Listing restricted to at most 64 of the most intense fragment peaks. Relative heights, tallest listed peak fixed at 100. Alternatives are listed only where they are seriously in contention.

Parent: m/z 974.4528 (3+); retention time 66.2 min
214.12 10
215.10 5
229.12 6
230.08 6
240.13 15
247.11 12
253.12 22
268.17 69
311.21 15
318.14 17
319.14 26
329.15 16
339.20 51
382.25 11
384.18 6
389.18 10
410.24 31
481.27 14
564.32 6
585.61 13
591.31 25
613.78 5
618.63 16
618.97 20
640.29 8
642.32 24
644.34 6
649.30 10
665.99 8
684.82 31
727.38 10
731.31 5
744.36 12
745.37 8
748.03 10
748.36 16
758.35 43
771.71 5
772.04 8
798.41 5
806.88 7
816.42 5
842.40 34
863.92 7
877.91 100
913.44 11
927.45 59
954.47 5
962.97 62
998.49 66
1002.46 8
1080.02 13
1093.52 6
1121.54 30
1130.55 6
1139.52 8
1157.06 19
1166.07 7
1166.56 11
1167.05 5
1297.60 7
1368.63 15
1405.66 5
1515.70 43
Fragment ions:
319.14 → y2 +HY
954.47 → y16^2
1093.52 → y18^2 +YD
215.10 → b2 +VD
329.15 → b3 +N
Candidate: VDNMYIYDTYIFHKSEADVNAIHY (0.60)
Neutral mass: 2920.337 Da

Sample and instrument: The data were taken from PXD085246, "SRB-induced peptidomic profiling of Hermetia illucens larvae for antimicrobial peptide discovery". Organism of origin: Hermetia illucens. Conditions of this sample: material: whole larvae; time: fifth-instar larvae, 24 h after challenge; treatment: untreated control; extract: 8 M urea lysate, ultrafiltration filtrate (peptides). Data were acquired on peptides that had not been treated with a protease. Acquisition details: instrument Q Exactive HF-X, fragmentation HCD.